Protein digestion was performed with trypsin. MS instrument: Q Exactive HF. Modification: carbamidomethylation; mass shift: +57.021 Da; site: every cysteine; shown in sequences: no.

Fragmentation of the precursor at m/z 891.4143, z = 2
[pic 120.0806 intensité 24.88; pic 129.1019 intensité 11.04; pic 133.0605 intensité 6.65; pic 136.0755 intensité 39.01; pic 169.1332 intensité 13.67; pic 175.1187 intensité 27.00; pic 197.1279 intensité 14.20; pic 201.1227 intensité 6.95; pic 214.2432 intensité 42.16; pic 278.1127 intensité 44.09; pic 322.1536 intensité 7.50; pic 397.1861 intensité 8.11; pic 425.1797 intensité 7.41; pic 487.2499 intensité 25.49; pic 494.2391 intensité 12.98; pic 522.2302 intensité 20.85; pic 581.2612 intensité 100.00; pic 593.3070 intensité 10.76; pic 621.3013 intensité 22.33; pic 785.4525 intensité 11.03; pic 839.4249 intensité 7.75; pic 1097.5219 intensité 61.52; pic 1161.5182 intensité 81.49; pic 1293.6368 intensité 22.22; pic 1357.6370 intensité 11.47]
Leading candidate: GGYFPVPPVDSTQDM[Oxidation]R, probability 90%
Formula: C78H116N20O26S | Explained intensity: 83% | Precursor neutral mass: 1780.814 Da | Residues the ladder does not order: G1-Y3, P7-D14
Marked peaks: 120.08 (immonium F), 136.08 (immonium Y), 169.13 (int(PV-CO)), 175.12 (y1), 197.13 (int(PV)), 278.11 (b3), 322.15 (y2), 397.19 (a4), 425.18 (b4), 494.24 (a5), 522.23 (b5), 581.26 (y10^2+), 593.31 (a6), 621.30 (b6), 1097.52 (y10-CH4SO), 1161.52 (y10), 1293.64 (y12-CH4SO), 1357.64 (y12)